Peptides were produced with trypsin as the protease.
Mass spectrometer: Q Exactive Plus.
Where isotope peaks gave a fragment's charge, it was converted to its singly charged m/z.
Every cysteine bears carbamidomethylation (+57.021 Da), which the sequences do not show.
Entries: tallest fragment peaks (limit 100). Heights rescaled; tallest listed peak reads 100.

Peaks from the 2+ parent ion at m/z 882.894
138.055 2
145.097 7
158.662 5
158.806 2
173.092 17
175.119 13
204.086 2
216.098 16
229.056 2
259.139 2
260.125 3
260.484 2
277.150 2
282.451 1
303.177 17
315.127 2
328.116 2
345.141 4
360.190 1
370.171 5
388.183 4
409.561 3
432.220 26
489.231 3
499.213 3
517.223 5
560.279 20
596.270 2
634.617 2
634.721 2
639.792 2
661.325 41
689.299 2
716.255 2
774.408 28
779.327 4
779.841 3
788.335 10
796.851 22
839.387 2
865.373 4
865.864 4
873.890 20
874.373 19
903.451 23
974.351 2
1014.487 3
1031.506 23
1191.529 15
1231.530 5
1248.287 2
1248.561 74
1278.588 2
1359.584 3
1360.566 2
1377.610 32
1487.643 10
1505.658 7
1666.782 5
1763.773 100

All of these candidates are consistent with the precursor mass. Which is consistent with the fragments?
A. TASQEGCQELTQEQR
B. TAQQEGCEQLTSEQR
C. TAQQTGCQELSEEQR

Answer: A

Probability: 0.99
Fragment matches: 145.097 a2 | 173.092 b2 | 175.119 y1 | 216.098 internal-SQ | 260.125 b3 | 303.177 y2 | 315.127 internal-QEG | 345.141 internal-SQE | 360.190 a4 | 370.171 b4-H2O | 388.183 b4 | 432.220 y3 | 489.231 a5 | 499.213 b5-H2O | 517.223 b5 | 560.279 y4 | 596.270 y9++ | 661.325 y5 | 689.299 y11++ | 774.408 y6 | 788.335 y13-NH3++ | 796.851 y13++ | 873.890 parent-H2O++ | 874.373 parent-NH3++ | 903.451 y7 | 974.351 b9-NH3 | 1014.487 y8-NH3 | 1031.506 y8 | 1191.529 y9 | 1231.530 y10-NH3 | 1248.561 y10 | 1359.584 y11-H2O | 1360.566 y11-NH3 | 1377.610 y11 | 1487.643 y12-H2O | 1505.658 y12